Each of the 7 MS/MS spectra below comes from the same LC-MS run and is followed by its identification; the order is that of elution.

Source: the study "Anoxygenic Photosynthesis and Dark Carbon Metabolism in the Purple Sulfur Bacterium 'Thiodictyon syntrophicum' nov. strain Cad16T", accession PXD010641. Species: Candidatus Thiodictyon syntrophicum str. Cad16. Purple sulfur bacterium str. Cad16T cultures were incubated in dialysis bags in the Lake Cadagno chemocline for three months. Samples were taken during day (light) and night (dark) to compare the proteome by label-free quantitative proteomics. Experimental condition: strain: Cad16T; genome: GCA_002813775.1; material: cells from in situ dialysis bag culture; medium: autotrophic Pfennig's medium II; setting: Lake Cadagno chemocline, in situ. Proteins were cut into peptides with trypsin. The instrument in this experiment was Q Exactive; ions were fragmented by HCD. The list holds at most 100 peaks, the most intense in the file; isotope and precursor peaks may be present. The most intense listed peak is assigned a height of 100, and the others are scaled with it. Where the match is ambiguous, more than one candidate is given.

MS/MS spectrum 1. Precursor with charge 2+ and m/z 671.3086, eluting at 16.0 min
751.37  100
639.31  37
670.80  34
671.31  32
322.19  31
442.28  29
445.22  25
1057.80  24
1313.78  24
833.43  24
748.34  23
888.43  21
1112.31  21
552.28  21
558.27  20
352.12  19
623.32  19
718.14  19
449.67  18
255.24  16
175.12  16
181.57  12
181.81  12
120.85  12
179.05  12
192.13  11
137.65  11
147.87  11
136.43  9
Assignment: YAAM[+15.9949]HGAATEFR with an M+1 precursor 99%
Order taken from the database: Y1-M4, G6-A7, T9-E10
Ions assigned:
  175.12 y1
  322.19 y2
  552.28 y4
  623.32 y5
  751.37 y7
  888.43 y8
  670.80 p++
  671.31 p++ M+1

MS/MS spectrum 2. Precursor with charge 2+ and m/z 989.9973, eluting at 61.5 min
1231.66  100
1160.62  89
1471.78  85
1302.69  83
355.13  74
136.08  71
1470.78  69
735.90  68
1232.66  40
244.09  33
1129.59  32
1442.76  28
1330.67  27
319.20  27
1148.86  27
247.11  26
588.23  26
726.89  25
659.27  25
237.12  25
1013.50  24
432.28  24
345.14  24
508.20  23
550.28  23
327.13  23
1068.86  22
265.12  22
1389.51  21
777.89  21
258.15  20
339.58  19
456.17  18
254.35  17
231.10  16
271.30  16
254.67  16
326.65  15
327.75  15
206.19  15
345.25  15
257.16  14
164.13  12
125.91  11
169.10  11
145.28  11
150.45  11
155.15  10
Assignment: YTENPAAATEEQIQLATK with an M+1 precursor 90%
Order taken from the database: Y1-T2, E3-N4, P5-A6, T9-Q14, A16-K18
Ions assigned:
  319.20 y3
  432.28 y4
  1160.62 y10
  1231.66 y11
  1302.69 y12
  1470.78 y14
  735.90 y14++
  265.12 b2
  508.20 b4
  726.89 y14-H2O++
  247.11 b2-H2O
  588.23 b5-NH3
  659.27 b6-NH3
  237.12 a2
  169.10 internal PA
  231.10 internal TE
  244.09 internal EN
  327.13 internal TEN-H2O
  345.14 internal TEN
  136.08 Y immonium
  1232.66 y11 M+1
  1471.78 y14 M+1

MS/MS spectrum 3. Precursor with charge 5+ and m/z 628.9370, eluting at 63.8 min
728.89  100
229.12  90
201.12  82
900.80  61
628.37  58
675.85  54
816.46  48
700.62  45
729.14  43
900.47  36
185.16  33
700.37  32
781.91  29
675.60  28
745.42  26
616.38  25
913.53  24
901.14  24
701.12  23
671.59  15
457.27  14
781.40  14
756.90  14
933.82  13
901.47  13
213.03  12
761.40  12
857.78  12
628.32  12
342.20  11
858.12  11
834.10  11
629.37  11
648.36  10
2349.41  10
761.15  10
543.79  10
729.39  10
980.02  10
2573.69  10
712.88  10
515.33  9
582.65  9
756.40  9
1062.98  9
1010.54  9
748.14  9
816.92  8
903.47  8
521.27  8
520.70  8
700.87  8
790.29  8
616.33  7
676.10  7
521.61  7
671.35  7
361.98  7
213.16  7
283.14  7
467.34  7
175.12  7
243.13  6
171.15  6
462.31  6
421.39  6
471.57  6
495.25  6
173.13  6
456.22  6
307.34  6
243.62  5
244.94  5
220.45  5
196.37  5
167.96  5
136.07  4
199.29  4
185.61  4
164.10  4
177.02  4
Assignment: VELVQAVRPEDSALAHEALTGHAETVLQR with an M+1 precursor 98%
Order taken from the database: V1-E2, V7-A13, A18-T20, G21-H22, V26-Q28
Ions assigned:
  175.12 y1
  515.33 y4
  616.38 y5
  745.42 y6
  816.46 y7
  1010.54 y9
  648.36 y12++
  712.88 y13++
  781.40 y14++
  521.27 y14+++
  816.92 y15++
  582.65 y16+++
  834.10 y23+++
  857.78 y24+++
  900.47 y25+++
  229.12 b2
  342.20 b3
  201.12 a2
  521.61 y14+++ M+1
  781.91 y14++ M+1
  858.12 y24+++ M+1
  900.80 y25+++ M+1
  901.14 y25+++ M+2
  901.47 y25+++ M+3

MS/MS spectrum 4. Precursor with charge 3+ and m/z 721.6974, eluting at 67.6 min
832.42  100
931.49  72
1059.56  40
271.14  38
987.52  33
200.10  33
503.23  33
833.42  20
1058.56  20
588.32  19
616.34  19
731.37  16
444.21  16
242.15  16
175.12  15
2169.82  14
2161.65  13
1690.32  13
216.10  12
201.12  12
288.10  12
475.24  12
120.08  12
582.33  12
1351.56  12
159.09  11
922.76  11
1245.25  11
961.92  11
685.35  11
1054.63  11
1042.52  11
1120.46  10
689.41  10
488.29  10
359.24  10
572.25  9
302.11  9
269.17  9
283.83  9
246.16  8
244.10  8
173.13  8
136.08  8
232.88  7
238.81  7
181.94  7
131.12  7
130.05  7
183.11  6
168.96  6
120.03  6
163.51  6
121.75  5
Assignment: LQSQEVMSSIQVTDQEIAR with an M+1 precursor 99%
Order taken from the database: L1-Q2, S3-V6, M7-Q11
Ions assigned:
  175.12 y1
  246.16 y2
  359.24 y3
  488.29 y4
  616.34 y5
  731.37 y6
  832.42 y7
  931.49 y8
  242.15 b2
  685.35 b6
  1042.52 y9-NH3
  444.21 internal SQEV
  833.42 y7 M+1

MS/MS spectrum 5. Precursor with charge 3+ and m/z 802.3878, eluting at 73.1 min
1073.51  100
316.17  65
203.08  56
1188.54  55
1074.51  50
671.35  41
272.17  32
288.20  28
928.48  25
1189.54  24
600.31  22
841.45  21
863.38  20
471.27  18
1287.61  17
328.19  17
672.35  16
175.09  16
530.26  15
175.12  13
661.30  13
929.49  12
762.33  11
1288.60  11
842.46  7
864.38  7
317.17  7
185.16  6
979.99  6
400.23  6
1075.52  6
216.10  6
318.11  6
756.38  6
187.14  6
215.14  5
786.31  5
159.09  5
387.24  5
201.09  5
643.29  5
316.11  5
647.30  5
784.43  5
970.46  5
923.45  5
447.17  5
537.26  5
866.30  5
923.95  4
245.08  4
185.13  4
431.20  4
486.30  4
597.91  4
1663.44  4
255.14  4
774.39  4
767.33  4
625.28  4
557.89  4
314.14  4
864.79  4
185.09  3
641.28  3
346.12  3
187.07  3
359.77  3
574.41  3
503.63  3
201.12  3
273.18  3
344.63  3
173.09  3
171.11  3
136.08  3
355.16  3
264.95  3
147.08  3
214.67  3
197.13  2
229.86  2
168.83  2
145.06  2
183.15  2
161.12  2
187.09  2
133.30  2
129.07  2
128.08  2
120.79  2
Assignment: TTEDTLIEEADEQSGLAEAQPR with an M+2 precursor 90%
Order taken from the database: T1-D4, T5-L6, E8-Q13
Ions assigned:
  175.12 y1
  272.17 y2
  400.23 y3
  471.27 y4
  600.31 y5
  671.35 y6
  784.43 y7
  841.45 y8
  928.48 y9
  447.17 b4
  661.30 b6
  774.39 b7
  255.14 y2-NH3
  970.46 y18-NH3++
  185.09 b2-H2O
  314.14 b3-H2O
  643.29 b6-H2O
  756.38 b7-H2O
  316.11 internal EAD
  346.12 internal TED
  273.18 y2 M+1
  672.35 y6 M+1
  842.46 y8 M+1
  929.49 y9 M+1

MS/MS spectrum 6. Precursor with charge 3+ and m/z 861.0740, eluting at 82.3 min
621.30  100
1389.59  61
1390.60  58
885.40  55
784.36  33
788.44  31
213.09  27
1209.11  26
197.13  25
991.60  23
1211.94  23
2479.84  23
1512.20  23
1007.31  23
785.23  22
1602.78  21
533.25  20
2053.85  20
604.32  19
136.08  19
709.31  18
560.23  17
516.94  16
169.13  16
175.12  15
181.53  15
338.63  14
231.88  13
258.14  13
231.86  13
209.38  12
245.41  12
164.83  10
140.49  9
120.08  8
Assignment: GTAATMTVYPVVPDYETYPEYGR with an M+1 precursor 90%
Order taken from the database: G1-M6, T7-V12, P13-E16, P19-G22
Ions assigned:
  175.12 y1
  621.30 y5
  784.36 y6
  885.40 y7
  1389.59 y11
  533.25 b6
  136.08 Y immonium
  1390.60 y11 M+1

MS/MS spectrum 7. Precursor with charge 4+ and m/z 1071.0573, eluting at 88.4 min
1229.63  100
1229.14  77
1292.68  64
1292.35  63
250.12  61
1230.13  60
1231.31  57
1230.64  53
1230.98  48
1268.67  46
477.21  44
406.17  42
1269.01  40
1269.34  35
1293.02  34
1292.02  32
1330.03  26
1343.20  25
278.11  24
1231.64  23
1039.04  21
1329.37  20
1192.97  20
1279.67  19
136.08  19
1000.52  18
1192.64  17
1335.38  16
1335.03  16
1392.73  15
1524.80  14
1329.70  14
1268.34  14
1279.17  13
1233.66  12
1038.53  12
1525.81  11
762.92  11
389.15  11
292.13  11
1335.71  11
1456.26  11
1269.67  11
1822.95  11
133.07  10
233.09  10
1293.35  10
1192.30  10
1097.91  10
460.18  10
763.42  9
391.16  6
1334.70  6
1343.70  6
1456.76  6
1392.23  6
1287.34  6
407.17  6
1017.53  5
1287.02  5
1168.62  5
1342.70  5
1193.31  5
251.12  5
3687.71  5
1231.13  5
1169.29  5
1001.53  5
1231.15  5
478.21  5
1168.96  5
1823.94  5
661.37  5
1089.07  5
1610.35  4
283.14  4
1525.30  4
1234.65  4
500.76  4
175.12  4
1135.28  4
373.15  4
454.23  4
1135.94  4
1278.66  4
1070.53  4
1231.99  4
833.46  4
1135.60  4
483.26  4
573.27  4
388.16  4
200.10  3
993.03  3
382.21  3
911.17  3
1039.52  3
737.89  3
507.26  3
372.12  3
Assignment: NYQAIDATLAGLHQVQVPGQVTSTFDRPATVPGNAPEFIR with an M+2 precursor 90%
Order taken from the database: N1-Y2, I5-D6, T8-Q14, P18-V21, T22-D26, P28-V31, P32-A35, P36-I39
Ions assigned:
  175.12 y1
  661.37 y5
  1000.52 y9
  500.76 y9++
  1524.80 y14
  762.92 y14++
  1038.53 y19++
  1229.14 y23++
  1278.66 y24++
  1342.70 y25++
  1392.23 y26++
  1168.62 y33+++
  1192.30 y34+++
  1268.34 y36+++
  1292.02 y37+++
  1334.70 y38+++
  278.11 b2
  406.17 b3
  477.21 b4
  1822.95 b17
  1456.26 b27++
  388.16 b3-H2O
  389.15 b3-NH3
  460.18 b4-NH3
  573.27 b5-NH3
  250.12 a2
  200.10 internal QA
  283.14 internal PGQ
  292.13 internal YQ
  382.21 internal QVPG
  483.26 internal PGQVT
  136.08 Y immonium
  251.12 a2 M+1
  407.17 b3 M+1
  478.21 b4 M+1
  763.42 y14++ M+1
  1001.53 y9 M+1
  1039.04 y19++ M+1
  1168.96 y33+++ M+1
  1169.29 y33+++ M+2
  1192.64 y34+++ M+1
  1192.97 y34+++ M+2
  1193.31 y34+++ M+3
  1229.63 y23++ M+1
  1230.13 y23++ M+2
  1230.64 y23++ M+3
  1268.67 y36+++ M+1
  1269.01 y36+++ M+2
  1269.34 y36+++ M+3
  1279.17 y24++ M+1
  1279.67 y24++ M+2
  1292.35 y37+++ M+1
  1292.68 y37+++ M+2
  1293.02 y37+++ M+3
  1335.03 y38+++ M+1
  1335.38 y38+++ M+2
  1335.71 y38+++ M+3
  1343.20 y25++ M+1
  1343.70 y25++ M+2
  1392.73 y26++ M+1
  1456.76 b27++ M+1
  1525.81 y14 M+1
  1823.94 b17 M+1